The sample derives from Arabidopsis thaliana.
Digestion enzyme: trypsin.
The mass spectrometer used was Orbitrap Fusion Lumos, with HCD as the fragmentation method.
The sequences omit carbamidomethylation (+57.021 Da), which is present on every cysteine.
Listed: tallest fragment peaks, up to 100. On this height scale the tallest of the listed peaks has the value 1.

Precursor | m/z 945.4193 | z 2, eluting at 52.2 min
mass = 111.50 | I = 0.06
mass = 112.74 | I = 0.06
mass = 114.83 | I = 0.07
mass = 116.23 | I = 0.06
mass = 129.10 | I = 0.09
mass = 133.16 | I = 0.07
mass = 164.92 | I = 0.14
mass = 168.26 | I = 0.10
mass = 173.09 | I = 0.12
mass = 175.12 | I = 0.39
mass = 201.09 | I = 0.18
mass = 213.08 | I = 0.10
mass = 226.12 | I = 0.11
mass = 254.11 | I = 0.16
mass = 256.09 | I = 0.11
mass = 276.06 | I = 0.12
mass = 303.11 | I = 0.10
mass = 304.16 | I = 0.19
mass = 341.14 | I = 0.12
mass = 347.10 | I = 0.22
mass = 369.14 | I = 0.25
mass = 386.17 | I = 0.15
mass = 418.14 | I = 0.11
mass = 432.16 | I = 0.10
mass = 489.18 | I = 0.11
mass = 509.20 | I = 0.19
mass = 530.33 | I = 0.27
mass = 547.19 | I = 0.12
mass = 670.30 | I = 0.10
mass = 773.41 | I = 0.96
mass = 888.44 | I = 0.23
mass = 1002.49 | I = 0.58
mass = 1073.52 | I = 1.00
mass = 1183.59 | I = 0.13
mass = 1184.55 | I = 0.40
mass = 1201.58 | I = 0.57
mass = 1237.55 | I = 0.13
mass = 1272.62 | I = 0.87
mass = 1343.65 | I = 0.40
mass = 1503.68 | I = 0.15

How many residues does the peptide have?
Length: 18 residues.

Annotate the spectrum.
[(175.12, "y1 +R"), (304.16, "y2 +E"), (530.33, "y4 +LL"), (773.41, "y7 +GGE"), (888.44, "y8 +D"), (1002.49, "y9 +N"), (1073.52, "y10 +A"), (1201.58, "y11 +Q"), (1272.62, "y12 +A"), (1343.65, "y13 +A"), (1503.68, "y14 +C"), (201.09, "b2 +EA"), (547.19, "b5 +ADC"), (1184.55, "y11-NH3"), (254.11, "b3-H2O"), (369.14, "b4-H2O"), (173.09, "a2"), (276.06, "internal DC"), (303.11, "internal CAA"), (347.10, "internal ADC"), (418.14, "internal AADC")]

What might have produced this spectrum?
EAADCAAQANDGGELLER
Reliability: confident, 99%

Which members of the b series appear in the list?
b2 and b5.